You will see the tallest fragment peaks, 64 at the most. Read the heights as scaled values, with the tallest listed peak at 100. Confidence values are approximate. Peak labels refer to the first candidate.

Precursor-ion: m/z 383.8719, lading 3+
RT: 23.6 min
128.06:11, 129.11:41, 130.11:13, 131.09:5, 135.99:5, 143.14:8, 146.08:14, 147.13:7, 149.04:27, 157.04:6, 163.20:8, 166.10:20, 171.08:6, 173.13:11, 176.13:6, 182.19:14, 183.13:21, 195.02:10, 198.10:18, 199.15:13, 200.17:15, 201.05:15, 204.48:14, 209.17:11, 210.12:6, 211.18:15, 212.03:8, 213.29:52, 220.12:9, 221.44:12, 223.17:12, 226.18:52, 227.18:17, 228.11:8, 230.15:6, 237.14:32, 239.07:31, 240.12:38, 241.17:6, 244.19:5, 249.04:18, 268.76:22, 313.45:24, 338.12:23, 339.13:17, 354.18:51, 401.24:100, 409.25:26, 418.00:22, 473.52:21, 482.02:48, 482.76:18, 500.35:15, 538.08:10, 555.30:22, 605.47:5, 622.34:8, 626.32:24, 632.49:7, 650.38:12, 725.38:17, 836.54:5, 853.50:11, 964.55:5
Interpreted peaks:
401.24 y(3) +PER
500.35 y(4) +V
237.14 b(2) +VH
409.25 b(4) +GD
650.38 b(6) +QI
157.04 y(1)-H2O
209.17 a(2)
Call: VHGDQIVPER (confidence 99%)
Modified residues: none; Bonds covered: 4 of 9

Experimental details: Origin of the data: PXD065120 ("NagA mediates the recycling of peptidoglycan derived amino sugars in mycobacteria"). Source organism: Mycolicibacterium smegmatis. Sample details: material: whole cells; medium: Middlebrook 7H9; time: mid-exponential phase (OD600 0.8); genotype: nagA deletion mutant. The digest was prepared with trypsin. Instrument = Orbitrap Fusion. Expect fragment mass errors of up to 0.5 m/z.